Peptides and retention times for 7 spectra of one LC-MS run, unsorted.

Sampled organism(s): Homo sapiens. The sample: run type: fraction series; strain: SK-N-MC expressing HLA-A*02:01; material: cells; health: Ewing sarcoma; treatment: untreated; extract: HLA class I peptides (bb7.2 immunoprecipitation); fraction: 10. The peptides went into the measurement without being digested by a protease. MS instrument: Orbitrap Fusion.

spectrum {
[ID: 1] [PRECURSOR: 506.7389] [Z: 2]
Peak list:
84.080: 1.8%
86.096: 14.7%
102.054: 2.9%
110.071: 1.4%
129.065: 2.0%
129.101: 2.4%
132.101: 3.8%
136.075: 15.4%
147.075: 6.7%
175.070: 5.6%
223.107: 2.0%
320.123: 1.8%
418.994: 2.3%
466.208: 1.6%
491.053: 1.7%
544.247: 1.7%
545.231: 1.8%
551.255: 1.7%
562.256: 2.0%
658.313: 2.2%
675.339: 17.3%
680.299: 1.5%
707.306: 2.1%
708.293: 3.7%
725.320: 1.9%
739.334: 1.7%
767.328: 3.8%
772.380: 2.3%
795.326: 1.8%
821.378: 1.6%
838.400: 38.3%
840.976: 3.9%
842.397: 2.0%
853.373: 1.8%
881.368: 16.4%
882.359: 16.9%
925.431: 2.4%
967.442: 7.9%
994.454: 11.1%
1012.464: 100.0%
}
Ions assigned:
132.101	y(1) +L
675.339	y(6)
838.400	y(7) +Y
925.431	y(8) +S
175.070	b(2) +SS
551.255	b(5) +YGR
680.299	b(6) +E
767.328	b(7) +S
881.368	b(8) +N
658.313	y(6)-NH3
821.378	y(7)-NH3
320.123	b(3)-H2O
147.075	a(2)
739.334	a(7)
853.373	a(8)
1012.464	p
86.096	L/I immonium
102.054	E immonium
136.075	Y immonium
Best hit: SSYGRESNL, secure
Elution time: 26.9 minutes

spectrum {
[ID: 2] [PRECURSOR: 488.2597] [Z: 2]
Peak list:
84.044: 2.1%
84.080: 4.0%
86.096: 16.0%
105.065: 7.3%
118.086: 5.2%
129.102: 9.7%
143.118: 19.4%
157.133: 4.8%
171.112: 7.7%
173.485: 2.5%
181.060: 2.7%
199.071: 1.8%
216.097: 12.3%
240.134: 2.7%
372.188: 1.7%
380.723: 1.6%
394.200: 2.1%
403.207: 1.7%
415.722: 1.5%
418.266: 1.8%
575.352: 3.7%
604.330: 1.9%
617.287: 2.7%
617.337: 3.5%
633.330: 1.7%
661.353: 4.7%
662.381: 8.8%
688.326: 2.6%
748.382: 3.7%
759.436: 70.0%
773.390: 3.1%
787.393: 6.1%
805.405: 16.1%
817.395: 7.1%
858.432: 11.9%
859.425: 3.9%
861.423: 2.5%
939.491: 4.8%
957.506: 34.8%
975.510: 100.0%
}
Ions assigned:
118.086	y(1) +V
418.266	y(4) +KTA
604.330	y(6) +GE
661.353	y(7) +G
748.382	y(8) +S
805.405	y(9) +G
403.207	y(9)(2+)
171.112	b(2) +GL
372.188	b(5) +GSG
787.393	b(9)
394.200	b(9)(2+)
858.432	b(10) +A
143.118	a(2)
975.510	p
84.044	E-H2O immonium
84.080	K-NH3 immonium
86.096	L/I immonium
Best hit: GLGSGGEKTAV, secure
Elution time: 27.0 minutes

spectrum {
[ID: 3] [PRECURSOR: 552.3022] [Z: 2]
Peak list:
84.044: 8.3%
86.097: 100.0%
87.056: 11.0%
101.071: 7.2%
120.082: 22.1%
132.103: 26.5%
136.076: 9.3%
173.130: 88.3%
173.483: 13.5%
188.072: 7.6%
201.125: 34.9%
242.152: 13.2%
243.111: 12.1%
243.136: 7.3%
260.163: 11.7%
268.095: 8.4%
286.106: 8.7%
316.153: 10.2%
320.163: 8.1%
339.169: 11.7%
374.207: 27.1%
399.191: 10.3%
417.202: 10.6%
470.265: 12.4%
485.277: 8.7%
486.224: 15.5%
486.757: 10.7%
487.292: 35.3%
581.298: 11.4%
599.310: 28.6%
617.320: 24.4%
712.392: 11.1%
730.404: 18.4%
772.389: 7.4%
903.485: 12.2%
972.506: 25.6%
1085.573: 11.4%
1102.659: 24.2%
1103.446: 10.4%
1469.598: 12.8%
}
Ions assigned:
132.103	y(1) +L
260.163	y(2) +Q
374.207	y(3) +N
487.292	y(4) +L
903.485	y(8)
201.125	b(2) +SL
316.153	b(3) +D
417.202	b(4) +T
617.320	b(6) +SI
730.404	b(7) +L
972.506	b(9) +NQ
242.152	y(2)-H2O
243.136	y(2)-NH3
470.265	y(4)-NH3
399.191	b(4)-H2O
486.224	b(5)-H2O
599.310	b(6)-H2O
712.392	b(7)-H2O
173.130	a(2)
243.111	internal-NQ
84.044	Q-NH3 immonium
86.097	L/I immonium
87.056	N immonium
101.071	Q immonium
Best hit: SLDTSILNQL, secure
Elution time: 95.8 minutes

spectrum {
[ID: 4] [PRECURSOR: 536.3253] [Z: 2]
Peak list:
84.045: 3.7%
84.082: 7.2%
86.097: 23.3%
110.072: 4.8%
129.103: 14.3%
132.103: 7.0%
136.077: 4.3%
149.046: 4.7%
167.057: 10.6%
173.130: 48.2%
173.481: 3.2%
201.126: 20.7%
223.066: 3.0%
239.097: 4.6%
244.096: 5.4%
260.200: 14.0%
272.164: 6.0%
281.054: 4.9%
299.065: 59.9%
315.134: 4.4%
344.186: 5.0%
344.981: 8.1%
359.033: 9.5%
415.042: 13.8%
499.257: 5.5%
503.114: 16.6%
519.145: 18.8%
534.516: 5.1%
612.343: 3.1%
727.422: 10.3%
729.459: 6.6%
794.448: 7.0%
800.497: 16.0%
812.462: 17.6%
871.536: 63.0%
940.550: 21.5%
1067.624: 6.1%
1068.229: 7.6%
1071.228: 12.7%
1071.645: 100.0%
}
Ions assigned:
132.103	y(1) +L
260.200	y(2) +K
729.459	y(6)
800.497	y(7) +A
871.536	y(8) +A
201.126	b(2) +SL
272.164	b(3) +A
812.462	b(8)
940.550	b(9) +K
794.448	b(8)-H2O
173.130	a(2)
244.096	internal-DQ
315.134	internal-ADQ
84.045	Q-NH3 immonium
84.082	K-NH3 immonium
86.097	L/I immonium
Best hit: SLAADQLLKL, secure
Elution time: 79.5 minutes

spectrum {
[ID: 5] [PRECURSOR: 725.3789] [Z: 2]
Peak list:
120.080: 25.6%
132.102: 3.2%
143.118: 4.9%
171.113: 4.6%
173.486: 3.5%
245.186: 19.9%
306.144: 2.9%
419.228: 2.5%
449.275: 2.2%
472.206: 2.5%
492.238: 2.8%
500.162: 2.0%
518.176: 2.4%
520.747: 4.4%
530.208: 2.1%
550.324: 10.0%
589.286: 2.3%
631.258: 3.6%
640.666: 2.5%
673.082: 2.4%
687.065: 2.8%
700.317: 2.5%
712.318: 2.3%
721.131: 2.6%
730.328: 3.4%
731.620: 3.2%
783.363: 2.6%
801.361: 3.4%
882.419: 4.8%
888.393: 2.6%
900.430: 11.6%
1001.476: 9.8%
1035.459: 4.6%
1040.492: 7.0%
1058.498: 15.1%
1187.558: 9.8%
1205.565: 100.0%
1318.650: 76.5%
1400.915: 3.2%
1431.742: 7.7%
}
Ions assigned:
132.102	y(1) +L
245.186	y(2) +L
449.275	y(4) +GF
550.324	y(5) +T
171.113	b(2) +AV
700.317	b(7)
801.361	b(8) +T
900.430	b(9) +V
1001.476	b(10) +T
1058.498	b(11) +G
1205.565	b(12) +F
1318.650	b(13) +L
882.419	b(9)-H2O
1040.492	b(11)-H2O
1187.558	b(12)-H2O
143.118	a(2)
306.144	internal-TGF
419.228	internal-TGFL
120.080	F immonium
Best hit: AVIGDEDTVTGFLL, secure
Elution time: 110.0 minutes

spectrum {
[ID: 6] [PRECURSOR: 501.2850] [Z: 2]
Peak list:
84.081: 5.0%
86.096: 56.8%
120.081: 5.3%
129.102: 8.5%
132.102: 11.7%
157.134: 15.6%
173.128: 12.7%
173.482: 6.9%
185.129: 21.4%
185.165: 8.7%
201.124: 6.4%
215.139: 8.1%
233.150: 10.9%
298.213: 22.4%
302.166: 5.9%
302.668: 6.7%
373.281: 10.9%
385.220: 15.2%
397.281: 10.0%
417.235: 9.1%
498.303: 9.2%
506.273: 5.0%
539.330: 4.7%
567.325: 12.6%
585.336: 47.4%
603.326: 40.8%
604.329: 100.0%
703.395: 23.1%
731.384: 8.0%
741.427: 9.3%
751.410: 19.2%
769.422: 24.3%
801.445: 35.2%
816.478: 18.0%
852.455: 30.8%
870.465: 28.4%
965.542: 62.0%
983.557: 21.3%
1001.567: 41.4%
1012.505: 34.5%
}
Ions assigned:
132.102	y(1) +L
233.150	y(2) +T
417.235	y(4) +PS
385.220	b(3) +RID
498.303	b(4) +I
585.336	b(5) +S
769.422	b(7) +PS
870.465	b(8) +T
215.139	y(2)-H2O
567.325	b(5)-H2O
751.410	b(7)-H2O
852.455	b(8)-H2O
741.427	a(7)
1001.567	p
86.096	L/I immonium
Best hit: RIDISPSTL, secure
Elution time: 60.4 minutes

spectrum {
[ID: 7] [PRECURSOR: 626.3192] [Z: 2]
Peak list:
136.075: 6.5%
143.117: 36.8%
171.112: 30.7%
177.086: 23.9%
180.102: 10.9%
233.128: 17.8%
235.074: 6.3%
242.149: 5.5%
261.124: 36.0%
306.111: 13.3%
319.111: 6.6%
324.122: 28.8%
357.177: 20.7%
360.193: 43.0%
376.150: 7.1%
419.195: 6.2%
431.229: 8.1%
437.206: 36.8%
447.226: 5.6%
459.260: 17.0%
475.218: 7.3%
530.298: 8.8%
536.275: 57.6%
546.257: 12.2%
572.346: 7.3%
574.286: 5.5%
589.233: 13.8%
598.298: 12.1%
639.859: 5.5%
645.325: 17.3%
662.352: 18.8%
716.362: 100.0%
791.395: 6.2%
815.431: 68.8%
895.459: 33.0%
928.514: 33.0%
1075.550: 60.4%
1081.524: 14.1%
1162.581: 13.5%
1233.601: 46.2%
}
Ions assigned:
177.086	y(2) +SA
324.122	y(3) +M[+15.9949]
437.206	y(4) +I
536.275	y(5) +V
895.459	y(8) +PYV
1081.524	y(10) +AD
171.112	b(2) +AV
242.149	b(3) +A
357.177	b(4) +D
716.362	b(7) +PYV
815.431	b(8) +V
928.514	b(9) +I
1075.550	b(10) +M[+15.9949]
1162.581	b(11) +S
306.111	y(3)-H2O
419.195	y(4)-H2O
143.117	a(2)
233.128	internal-PY-CO
235.074	internal-M[+15.9949]S
261.124	internal-PY
360.193	internal-PYV
376.150	internal-DPY
447.226	internal-VIM[+15.9949]S
459.260	internal-PYVV
475.218	internal-DPYV
572.346	internal-PYVVI
136.075	Y immonium
Best hit: AVADPYVVIM[+15.9949]SA, secure
Elution time: 80.5 minutes